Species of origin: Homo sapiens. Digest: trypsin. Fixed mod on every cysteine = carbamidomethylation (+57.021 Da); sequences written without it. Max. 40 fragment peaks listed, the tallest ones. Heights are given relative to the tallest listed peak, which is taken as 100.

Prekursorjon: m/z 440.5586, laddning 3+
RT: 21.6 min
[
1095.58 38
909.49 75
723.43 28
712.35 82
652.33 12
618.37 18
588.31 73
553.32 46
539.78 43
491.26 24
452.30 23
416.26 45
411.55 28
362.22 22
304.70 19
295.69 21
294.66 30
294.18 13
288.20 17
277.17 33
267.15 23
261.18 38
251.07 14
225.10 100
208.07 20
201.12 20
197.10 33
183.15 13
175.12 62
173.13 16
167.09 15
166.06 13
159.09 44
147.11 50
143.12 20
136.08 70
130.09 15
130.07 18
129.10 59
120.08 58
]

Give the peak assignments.
y1 at 175.12 | y2 at 288.20 | y3 at 416.26 | y4 at 553.32 | y4^2 at 277.17 | y6 at 723.43 | y6^2 at 362.22 | y8 at 909.49 | y9 at 1095.58 | y10^3 at 411.55 | b2 at 225.10 | y9-17^2 at 539.78 | a2 at 197.10 | immonium W at 159.09

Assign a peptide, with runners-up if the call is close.
SHWGEGLHQLR
Certainty: confident
Not ruled out: -